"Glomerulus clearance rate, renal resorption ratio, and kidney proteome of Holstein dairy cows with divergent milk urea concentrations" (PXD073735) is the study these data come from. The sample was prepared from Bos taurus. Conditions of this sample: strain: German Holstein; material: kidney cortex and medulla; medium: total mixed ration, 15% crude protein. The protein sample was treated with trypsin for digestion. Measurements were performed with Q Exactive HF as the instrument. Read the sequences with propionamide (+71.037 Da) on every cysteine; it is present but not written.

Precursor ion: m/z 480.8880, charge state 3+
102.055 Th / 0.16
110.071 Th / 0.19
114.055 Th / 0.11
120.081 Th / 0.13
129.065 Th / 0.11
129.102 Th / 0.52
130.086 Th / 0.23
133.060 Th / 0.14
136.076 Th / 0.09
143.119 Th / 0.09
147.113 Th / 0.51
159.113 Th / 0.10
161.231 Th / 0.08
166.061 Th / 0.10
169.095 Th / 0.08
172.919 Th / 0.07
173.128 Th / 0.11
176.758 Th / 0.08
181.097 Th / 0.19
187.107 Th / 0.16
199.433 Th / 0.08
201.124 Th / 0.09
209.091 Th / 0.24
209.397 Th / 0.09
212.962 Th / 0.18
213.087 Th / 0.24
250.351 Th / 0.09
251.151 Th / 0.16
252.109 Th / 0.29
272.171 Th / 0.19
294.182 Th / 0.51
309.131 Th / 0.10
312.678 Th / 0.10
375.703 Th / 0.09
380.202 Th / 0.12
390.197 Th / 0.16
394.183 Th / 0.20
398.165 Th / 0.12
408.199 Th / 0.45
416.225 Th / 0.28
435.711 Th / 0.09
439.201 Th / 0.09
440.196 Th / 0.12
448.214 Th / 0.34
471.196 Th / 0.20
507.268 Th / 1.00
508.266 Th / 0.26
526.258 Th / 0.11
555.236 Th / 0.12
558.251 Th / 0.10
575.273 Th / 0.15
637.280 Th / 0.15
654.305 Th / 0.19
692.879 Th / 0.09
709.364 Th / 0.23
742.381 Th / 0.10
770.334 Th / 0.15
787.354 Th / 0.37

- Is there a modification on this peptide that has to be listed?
  Yes, list oxidation on M6.

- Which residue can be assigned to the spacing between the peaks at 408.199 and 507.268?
  With a residue mass of 99.068, valine (V) matches the gap of 99.069.

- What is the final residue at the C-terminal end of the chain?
  N, asparagine.

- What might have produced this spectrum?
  {"NHGVVM[+15.9949]PDANKEN": 0.99}

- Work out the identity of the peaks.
  b5 = 507.268 | b4 = 408.199 | y7 = 787.354 | b2 = 252.109 | y7^2 = 394.183 | immonium H = 110.071 | b6 = 654.305 | immonium E = 102.055 | y3 = 390.197 | y7-NH3 = 770.334 | b6-NH3 = 637.280 | y5 = 575.273 | y1 = 133.060 | a4 = 380.202 | PDAN internal = 398.165 | b3 = 309.131 | y5-NH3 = 558.251

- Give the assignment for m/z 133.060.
  The annotation at m/z 133.060 is y1, which stands for the last residue (N), charge 1+.

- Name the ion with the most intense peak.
  The peak at m/z 507.268 is b5: the first 5 residues (NHGVV), charge 1+.

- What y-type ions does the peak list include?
  y1, y3, y5 and y7.

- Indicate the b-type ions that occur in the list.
  b2, b3, b4, b5 and b6.